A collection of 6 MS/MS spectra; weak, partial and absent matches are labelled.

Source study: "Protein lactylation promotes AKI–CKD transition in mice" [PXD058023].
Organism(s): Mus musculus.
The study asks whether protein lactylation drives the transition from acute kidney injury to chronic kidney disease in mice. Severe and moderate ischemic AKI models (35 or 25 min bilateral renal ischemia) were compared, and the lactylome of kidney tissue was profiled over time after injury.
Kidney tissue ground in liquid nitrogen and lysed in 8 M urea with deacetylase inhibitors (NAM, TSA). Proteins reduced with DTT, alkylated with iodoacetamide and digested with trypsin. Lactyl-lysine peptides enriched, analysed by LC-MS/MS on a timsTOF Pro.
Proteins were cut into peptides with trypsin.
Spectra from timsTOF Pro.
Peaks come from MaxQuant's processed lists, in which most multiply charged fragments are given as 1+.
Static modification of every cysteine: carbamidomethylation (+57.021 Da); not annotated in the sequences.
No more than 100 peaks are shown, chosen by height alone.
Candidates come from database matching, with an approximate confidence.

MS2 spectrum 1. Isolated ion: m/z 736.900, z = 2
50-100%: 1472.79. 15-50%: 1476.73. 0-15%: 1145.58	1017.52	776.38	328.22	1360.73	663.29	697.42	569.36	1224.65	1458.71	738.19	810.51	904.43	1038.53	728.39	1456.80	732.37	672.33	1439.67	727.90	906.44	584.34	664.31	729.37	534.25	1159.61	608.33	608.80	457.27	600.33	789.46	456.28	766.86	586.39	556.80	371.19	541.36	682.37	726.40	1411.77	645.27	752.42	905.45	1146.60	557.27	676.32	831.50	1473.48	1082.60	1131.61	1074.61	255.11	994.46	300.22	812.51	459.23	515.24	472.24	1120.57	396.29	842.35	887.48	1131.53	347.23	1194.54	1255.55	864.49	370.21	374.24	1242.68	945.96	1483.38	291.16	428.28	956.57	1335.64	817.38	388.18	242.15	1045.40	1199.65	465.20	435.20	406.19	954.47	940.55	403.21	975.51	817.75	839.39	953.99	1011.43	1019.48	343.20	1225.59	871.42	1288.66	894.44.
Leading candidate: IK(hib)QIQLEQDSGK
Match confidence: 0.40
Competing matches: other [0.60]
Peak annotations:
1472.79: precursor
1145.58: y10
1017.52: y9
776.38: y7
328.22: b2
663.29: y6
697.42: b5
569.36: b4
810.51: b6
904.43: y8
728.39: precursor-NH3++
727.90: precursor-H2O++
534.25: y5
456.28: b3
300.22: a2
291.16: y3
428.28: a3
388.18: y4-H2O
406.19: y4

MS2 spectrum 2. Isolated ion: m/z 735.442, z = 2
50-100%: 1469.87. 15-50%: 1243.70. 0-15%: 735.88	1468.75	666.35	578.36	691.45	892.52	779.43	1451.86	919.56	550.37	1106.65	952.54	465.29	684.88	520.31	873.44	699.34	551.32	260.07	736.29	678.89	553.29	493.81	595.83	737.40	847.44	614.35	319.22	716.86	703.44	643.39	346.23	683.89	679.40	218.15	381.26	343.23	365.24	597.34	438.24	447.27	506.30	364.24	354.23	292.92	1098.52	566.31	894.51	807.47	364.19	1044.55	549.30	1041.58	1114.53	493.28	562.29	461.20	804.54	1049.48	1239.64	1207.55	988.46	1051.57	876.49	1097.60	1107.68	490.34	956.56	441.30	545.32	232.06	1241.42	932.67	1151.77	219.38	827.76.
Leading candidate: LIHK(hib)IIDLGYAK
Match confidence: 0.90
Theoretical neutral mass: 1468.8654 Da
Intensity explained: 75%
Peak annotations:
1469.87: precursor
1243.70: y10
666.35: y6
578.36: b4
691.45: b5
892.52: y8
779.43: y7
919.56: b7
550.37: a4
1106.65: y9
551.32: y5
678.89: y11++
346.23: b3-H2O
218.15: y2
438.24: y4
364.24: b3
364.19: y3-NH3
804.54: b6
545.32: y9-NH3++

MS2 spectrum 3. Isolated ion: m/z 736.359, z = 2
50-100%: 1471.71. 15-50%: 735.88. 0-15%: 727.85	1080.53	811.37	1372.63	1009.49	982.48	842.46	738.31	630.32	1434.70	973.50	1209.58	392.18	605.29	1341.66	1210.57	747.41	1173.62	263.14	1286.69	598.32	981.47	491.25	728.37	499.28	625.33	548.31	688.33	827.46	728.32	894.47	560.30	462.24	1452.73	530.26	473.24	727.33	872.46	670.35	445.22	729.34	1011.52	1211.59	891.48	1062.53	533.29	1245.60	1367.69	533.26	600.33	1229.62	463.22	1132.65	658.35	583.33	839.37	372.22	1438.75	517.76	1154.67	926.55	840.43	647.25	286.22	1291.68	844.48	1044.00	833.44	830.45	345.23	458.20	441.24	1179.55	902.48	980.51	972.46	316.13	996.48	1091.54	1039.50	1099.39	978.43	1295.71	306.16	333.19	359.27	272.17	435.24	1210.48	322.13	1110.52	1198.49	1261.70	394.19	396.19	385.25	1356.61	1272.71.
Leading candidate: VYEADFK(hib)AEWK
Match confidence: 0.85
Competing matches: other [0.15]
Theoretical neutral mass: 1470.7031 Da
Intensity explained: 53%
Peak annotations:
1471.71: precursor
727.85: precursor-NH3++
1080.53: y8
1372.63: y10
1009.49: y7
1209.58: y9
392.18: b3
605.29: y9++
747.41: y5
263.14: b2
894.47: y6
462.24: y3
1062.53: y8-H2O
463.22: b4
333.19: y2

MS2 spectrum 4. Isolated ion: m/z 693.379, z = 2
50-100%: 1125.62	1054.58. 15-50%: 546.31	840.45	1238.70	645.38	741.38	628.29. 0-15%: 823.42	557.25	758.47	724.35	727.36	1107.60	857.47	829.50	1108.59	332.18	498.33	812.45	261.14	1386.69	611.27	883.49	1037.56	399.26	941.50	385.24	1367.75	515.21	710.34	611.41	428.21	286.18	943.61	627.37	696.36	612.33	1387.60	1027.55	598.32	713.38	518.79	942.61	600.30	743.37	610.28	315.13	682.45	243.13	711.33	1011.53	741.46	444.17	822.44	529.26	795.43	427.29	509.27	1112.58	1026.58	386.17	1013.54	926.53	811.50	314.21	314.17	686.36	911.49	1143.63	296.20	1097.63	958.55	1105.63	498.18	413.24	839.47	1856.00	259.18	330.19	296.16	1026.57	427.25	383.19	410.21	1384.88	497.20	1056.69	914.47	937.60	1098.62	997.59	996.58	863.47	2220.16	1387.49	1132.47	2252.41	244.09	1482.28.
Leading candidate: IEANEALVK(hib)ALE
Match confidence: 0.90
Theoretical neutral mass: 1384.7450 Da
Intensity explained: 84%
Peak annotations:
1125.62: b10
1054.58: b9
546.31: y4
840.45: b8
1238.70: b11
645.38: y5
741.38: b7
628.29: b6
823.42: b8-NH3
557.25: b5
758.47: y6
724.35: b7-NH3
1107.60: b10-H2O
829.50: y7
1108.59: b10-H2O isotope
332.18: y3
498.33: int(ALVK(hib))
812.45: a8
261.14: y2
611.27: b6-NH3
1037.56: b9-NH3
399.26: int(K(hib)AL)
385.24: int(VK(hib)A)
428.21: b4
286.18: a3
627.37: y5-H2O
713.38: a7
518.79: b9-H2O++
600.30: a6
610.28: b6-H2O
315.13: int(EAN)
243.13: b2
444.17: int(EANE)
822.44: b8-H2O
529.26: a5
427.29: int(LVK(hib))
1026.58: a9
386.17: int(ANEA)
811.50: y7-H2O
314.21: int(VK(hib))
314.17: b3
1143.63: y10
1097.63: a10
958.55: y8
296.16: b3-H2O
410.21: b4-H2O
244.09: int(NE)

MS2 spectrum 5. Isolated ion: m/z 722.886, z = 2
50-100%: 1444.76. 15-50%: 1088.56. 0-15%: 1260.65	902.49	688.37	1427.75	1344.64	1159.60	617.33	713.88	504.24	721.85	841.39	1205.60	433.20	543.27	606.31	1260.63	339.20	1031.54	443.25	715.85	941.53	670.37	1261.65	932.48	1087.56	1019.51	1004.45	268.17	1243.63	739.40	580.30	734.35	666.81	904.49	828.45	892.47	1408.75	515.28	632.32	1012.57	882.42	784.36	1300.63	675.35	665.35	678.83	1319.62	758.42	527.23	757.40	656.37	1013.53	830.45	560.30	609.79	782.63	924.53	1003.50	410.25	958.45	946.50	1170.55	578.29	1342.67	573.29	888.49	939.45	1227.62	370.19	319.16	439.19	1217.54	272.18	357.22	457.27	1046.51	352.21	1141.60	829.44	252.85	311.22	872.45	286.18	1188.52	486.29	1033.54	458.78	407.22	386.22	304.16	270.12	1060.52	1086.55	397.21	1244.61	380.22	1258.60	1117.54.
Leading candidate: ALTAGEK(hib)AIAEER
Match confidence: 0.90
Theoretical neutral mass: 1443.7569 Da
Intensity explained: 34%
Peak annotations:
1088.56: y9
1260.65: y11
902.49: y7
688.37: y6
1159.60: y10
617.33: y5
713.88: precursor-H2O++
504.24: y4
433.20: y3
543.27: b6
339.20: b4-H2O
1031.54: y8
941.53: b9
1261.65: y11 isotope
268.17: b3-H2O
739.40: b7-H2O
580.30: y10++
828.45: b8
515.28: a6
1012.57: b10
1013.53: y8-H2O
357.22: b4
286.18: b3

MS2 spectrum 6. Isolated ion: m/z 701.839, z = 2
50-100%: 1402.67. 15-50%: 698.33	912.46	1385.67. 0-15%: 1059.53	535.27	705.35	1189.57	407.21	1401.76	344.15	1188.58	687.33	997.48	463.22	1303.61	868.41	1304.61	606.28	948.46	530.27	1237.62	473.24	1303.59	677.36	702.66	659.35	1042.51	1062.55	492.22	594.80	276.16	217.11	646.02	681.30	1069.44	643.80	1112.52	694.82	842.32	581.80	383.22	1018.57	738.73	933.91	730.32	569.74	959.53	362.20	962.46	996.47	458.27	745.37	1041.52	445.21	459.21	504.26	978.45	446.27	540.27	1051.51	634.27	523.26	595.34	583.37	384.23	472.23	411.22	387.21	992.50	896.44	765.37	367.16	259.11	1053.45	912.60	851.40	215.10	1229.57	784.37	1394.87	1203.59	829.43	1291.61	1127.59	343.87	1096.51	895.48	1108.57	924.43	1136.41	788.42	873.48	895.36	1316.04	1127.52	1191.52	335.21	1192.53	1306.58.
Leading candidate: VDEFK(hib)YQMTR
Match confidence: 0.90
Theoretical neutral mass: 1401.6599 Da
Intensity explained: 69%
Peak annotations:
1402.67: precursor
698.33: y5
912.46: y6
1059.53: y7
535.27: y4
705.35: b5
407.21: y3
344.15: b3
1188.58: y8
687.33: b5-H2O
868.41: b6
606.28: b9-NH3++
530.27: y7++
1303.59: y9
1042.51: y7-NH3
276.16: y2
681.30: y5-NH3
643.80: y9-NH3++
996.47: b7
1041.52: y7-H2O
978.45: b7-H2O
215.10: b2
1127.52: b8